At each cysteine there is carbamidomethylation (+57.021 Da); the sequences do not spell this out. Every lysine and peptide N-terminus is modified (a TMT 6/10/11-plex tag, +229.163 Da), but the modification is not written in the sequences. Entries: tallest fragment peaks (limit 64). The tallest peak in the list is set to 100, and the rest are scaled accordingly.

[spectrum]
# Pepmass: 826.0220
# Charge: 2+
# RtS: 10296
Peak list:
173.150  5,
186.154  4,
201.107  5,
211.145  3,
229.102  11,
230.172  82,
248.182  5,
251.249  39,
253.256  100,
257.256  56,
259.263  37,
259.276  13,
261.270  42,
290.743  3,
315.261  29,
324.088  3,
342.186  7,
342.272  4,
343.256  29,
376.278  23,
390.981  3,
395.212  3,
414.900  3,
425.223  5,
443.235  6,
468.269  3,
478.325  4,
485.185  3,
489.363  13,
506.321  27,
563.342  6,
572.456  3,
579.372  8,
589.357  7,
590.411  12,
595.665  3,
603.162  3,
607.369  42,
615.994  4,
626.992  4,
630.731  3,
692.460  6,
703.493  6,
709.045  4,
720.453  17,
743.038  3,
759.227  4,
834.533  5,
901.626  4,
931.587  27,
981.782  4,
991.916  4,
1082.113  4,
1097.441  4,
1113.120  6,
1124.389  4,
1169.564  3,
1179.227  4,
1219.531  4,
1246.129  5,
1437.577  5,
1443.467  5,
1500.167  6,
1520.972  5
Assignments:
230.172  intact tag
607.369  b3+
315.261  a1+
343.256  b1+
931.587  y6+
506.321  b2+
376.278  y1+
720.453  b4+
489.363  y2+
590.411  y3+
579.372  a3+
589.357  b3-H2O+
342.186  int. LPM
692.460  a4+
703.493  y4+
443.235  int. TLPM
834.533  y5+
478.325  a2+
Ranked matches: {"IYTLPMLTIK": 0.99}
Calculated mass: 1650.0196 Da | Mass error: +6.0 ppm | Cleavages seen: 9 of 9 | Protein match: leucine--tRNA ligase (MGAL_10B060990, A0A8B6HAP3) | Neutral mass: 1650.029 Da | Order not shown by the fragments: none

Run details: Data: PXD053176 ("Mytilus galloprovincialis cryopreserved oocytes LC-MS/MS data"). The biological source of the sample is Mytilus galloprovincialis. Experimental condition: material: oocytes; multiplexed conditions: seawater control, DMSO 1.5 M, ethylene glycol 1.5 M, each cryoprotectant with flash freezing or monitored slow freezing; fraction: 8. Digestion enzyme: trypsin. The spectra were recorded on LTQ Orbitrap Elite.